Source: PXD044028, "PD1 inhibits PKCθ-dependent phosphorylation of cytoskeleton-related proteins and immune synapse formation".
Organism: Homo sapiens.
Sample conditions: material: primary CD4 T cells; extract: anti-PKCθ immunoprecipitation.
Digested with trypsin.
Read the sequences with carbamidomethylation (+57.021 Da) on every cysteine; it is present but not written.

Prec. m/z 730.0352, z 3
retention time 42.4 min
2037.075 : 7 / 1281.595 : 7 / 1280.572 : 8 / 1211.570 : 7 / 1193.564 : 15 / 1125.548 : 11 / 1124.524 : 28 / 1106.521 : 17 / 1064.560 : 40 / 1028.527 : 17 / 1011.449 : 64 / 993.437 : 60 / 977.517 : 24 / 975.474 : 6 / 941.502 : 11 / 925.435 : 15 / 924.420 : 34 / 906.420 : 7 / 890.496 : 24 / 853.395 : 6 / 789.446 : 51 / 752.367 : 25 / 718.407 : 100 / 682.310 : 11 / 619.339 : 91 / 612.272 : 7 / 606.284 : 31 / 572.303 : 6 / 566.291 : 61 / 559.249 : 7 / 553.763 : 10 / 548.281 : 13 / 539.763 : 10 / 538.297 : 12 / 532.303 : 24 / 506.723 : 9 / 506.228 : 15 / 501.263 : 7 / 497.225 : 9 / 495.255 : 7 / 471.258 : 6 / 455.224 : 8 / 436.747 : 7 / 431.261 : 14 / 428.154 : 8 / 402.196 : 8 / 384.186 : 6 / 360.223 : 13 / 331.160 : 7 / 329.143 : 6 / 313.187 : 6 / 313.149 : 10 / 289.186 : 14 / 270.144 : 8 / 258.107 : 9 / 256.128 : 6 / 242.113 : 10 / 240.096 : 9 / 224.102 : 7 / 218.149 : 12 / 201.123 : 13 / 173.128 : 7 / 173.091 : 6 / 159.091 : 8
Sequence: APSGPGVWGDSISSTAVSTAAAAK
Posterior probability: 95%
Modifications: none
Explained intensity: 75%
Cleavages seen: 17 of 23
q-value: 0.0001
Protein: Trinucleotide repeat-containing gene 6C protein (TNRC6C, Q9HCJ0)
Position in protein: 740-763
Measured neutral mass: 2187.084 Da
Order not shown by the fragments: A1-S3, P5-V7, G9-D10, A23-K24
Peak annotations:
- immonium W, 159.091
- internal TA, 173.091
- y2-NH3, 201.123
- y2, 218.149
- internal PSG-H2O, 224.102
- internal PSG, 242.113
- b3, 256.128
- y3, 289.186
- b4, 313.149
- internal STAA, 331.160
- y4, 360.223
- y5, 431.261
- y10-H2O²⁺, 436.747
- internal PSGPGV, 495.255
- y6, 532.303
- a7, 538.297
- b7-H2O, 548.281
- b7, 566.291
- internal PGVWGD, 612.272
- y7, 619.339
- y8, 718.407
- b8, 752.367
- y9, 789.446
- y10, 890.496
- b10-H2O, 906.420
- b10, 924.420
- y11, 977.517
- b11-H2O, 993.437
- b11, 1011.449
- y12, 1064.560
- b12-H2O, 1106.521
- b12, 1124.524
- b13-H2O, 1193.564
- b13, 1211.570
- b14-H2O, 1280.572